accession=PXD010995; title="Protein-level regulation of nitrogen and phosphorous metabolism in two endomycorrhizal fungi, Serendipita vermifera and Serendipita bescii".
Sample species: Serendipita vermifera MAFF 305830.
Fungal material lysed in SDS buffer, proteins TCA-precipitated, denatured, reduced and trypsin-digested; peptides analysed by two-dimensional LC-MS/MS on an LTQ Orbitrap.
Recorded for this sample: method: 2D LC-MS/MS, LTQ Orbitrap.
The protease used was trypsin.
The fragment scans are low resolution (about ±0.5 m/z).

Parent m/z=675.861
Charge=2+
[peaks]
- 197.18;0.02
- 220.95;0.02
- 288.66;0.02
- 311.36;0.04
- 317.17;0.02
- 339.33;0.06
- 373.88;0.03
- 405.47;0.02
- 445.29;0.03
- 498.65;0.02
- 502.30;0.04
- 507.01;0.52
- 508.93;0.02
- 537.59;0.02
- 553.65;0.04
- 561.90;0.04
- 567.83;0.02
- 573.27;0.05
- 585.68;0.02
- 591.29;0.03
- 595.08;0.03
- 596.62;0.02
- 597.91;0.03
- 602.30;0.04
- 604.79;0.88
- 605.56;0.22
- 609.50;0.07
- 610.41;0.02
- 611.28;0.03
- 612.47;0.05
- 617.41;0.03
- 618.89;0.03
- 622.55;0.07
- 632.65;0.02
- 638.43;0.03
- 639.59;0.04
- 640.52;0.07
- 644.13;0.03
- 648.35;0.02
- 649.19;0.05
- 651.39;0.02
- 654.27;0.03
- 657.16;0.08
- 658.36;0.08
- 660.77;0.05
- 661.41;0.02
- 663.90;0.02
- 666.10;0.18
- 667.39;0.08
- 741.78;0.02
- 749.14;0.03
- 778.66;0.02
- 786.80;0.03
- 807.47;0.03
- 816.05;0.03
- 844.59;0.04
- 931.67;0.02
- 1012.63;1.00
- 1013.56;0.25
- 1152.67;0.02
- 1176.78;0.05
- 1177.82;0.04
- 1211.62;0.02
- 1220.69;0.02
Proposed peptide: AAPVPENVQQAAR (near certain)
Theoretical neutral mass: 1349.7052 Da
Bonds covered: 6 of 12
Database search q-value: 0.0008
Taxon: Serendipita vermifera
Neutral mass: 1349.707 Da
Order taken from the database: P3-V4, P5-V8, Q10-A12
Assignments: y(9) 1012.63, y(11)^2 604.79, y(9)^2 507.01, y(9) 13C 1013.56, y(12)^2 640.52, b(4) 339.33, y(5) 573.27, b(12) 1176.78, b(12) 13C 1177.82, a(4) 311.36, y(4) 445.29, b(8) 778.66, b(7)-H2O 661.41